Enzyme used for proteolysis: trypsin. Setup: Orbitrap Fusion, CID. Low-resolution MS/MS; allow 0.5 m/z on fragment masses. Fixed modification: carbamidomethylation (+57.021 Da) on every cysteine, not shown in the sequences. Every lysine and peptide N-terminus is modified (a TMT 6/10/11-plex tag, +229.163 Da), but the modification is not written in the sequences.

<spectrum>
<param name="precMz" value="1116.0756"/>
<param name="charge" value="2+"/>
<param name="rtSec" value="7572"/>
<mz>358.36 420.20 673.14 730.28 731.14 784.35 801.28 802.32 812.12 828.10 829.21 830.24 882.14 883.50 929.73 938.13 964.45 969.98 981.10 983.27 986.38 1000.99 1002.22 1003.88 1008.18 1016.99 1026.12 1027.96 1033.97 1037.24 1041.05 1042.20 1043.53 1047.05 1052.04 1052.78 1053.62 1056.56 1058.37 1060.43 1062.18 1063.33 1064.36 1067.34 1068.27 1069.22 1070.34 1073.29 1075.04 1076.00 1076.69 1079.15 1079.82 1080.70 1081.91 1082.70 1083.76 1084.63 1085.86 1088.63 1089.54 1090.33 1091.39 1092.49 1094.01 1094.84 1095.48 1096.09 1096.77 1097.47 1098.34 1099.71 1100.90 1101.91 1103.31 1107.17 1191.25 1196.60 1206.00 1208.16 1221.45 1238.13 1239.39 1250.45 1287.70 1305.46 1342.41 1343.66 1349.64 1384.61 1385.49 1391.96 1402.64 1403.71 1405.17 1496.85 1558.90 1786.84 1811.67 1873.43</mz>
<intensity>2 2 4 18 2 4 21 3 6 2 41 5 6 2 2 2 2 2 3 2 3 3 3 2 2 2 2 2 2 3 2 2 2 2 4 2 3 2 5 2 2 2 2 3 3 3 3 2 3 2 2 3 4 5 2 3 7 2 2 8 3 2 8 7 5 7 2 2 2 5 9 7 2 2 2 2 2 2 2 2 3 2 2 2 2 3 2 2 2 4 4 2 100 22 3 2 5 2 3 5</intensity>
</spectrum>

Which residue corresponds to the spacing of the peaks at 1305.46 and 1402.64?
Subtraction gives 97.18, which matches the residue mass of proline (P) (97.05).

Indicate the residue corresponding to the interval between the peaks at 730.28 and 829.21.
Gap: 98.93 | Match: valine (V) | Residue mass: 99.07

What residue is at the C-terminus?
Arginine, written R.

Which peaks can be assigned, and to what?
882.14 -> y7; 1305.46 -> y11; 1402.64 -> y12 +P; 1786.84 -> y16; 673.14 -> b4; 730.28 -> b5 +G; 829.21 -> b6 +V; 1250.45 -> b10; 1349.64 -> b11 +V; 1811.67 -> b14 +FWE; 1091.39 -> y9-H2O; 1384.61 -> y12-H2O; 1385.49 -> y12-NH3; 812.12 -> b6-NH3; 801.28 -> a6; 731.14 -> b5 M+1; 830.24 -> b6 M+1; 1403.71 -> y12 M+1

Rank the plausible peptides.
QSNNGVPPVQVFWESTGR
Probability: 99%

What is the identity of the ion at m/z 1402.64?
The ion at m/z 1402.64 is y12, corresponding to the last 12 residues (PPVQVFWESTGR), charge 1+.

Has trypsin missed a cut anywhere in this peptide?
It has none.